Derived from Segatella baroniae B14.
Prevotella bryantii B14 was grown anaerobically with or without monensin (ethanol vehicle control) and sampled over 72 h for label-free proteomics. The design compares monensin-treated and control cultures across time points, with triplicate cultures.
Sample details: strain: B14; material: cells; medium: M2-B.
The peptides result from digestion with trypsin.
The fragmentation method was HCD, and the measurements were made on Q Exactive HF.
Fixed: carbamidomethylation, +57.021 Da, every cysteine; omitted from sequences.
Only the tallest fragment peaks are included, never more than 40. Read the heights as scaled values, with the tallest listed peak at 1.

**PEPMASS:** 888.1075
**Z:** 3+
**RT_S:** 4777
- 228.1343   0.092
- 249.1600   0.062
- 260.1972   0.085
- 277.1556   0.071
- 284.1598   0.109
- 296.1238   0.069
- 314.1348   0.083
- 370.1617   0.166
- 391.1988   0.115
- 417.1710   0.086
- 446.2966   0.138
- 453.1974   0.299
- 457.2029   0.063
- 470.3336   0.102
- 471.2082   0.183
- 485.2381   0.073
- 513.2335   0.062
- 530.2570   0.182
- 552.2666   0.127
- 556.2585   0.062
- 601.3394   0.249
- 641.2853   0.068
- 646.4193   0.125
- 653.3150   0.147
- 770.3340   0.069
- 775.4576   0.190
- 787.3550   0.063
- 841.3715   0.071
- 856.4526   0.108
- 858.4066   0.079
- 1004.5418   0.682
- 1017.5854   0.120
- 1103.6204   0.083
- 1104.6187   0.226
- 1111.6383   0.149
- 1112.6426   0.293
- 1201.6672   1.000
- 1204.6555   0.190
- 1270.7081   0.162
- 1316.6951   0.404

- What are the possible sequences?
  1. SSQNLGAEAFNNLDPSEIESISVLK - 0.99

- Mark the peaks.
  260.1972 (y2), 446.2966 (y4), 646.4193 (y6), 775.4576 (y7), 1017.5854 (y9), 1104.6187 (y10), 1201.6672 (y11), 601.3394 (y11^2), 1316.6951 (y12), 417.1710 (b4), 530.2570 (b5), 787.3550 (b8), 858.4066 (b9), 513.2335 (b5-NH3), 641.2853 (b7-NH3), 770.3340 (b8-NH3), 841.3715 (b9-NH3), 228.1343 (internal NL), 296.1238 (internal PSE-H2O), 314.1348 (internal PSE), 457.2029 (internal NNLD), 556.2585 (internal PSEIE)